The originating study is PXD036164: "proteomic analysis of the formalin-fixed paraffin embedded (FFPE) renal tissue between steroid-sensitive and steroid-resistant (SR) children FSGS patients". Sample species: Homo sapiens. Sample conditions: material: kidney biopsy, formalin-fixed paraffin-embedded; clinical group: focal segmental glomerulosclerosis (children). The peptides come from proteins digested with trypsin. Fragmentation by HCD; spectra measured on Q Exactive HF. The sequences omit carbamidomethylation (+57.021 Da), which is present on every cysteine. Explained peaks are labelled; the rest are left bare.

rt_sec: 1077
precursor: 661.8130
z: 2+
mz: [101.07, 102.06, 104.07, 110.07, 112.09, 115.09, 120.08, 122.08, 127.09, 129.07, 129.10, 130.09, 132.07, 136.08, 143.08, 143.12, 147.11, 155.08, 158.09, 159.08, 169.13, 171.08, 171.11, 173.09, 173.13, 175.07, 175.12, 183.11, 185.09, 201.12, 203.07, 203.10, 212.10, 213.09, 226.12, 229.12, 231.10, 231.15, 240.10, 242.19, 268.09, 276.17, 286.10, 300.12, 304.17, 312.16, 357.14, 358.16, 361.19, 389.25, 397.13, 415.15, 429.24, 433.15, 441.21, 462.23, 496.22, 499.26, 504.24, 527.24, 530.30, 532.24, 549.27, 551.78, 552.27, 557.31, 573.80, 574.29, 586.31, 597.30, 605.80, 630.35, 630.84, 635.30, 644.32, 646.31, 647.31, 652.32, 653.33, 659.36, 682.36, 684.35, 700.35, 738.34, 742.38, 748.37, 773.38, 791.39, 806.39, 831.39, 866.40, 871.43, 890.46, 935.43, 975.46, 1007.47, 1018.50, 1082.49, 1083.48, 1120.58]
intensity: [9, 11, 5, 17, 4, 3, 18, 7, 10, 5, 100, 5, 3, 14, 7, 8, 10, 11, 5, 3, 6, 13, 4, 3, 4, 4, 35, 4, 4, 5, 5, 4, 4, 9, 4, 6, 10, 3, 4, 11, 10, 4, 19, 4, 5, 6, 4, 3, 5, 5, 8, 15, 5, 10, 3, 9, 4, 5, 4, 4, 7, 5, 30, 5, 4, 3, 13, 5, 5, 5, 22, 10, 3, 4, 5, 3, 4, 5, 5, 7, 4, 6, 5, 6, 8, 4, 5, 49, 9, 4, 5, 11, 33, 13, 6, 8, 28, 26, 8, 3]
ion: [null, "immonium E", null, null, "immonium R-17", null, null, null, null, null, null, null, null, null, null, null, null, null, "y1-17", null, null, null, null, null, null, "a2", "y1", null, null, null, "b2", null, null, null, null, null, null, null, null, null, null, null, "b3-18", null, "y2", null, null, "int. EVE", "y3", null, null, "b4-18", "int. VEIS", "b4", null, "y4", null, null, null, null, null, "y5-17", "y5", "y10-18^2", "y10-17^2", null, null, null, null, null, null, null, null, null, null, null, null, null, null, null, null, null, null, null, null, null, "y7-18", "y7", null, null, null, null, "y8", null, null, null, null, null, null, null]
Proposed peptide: DSTEVEISTGER
Probability correct: 99%
Calculated monoisotopic mass: 1321.5998 Da | Error: +8.8 ppm | Explained intensity: 29% | Bonds covered: 8 of 11 | From protein: Dedicator of cytokinesis protein 7 (DOCK7, Q96N67) | Protein's organism: Homo sapiens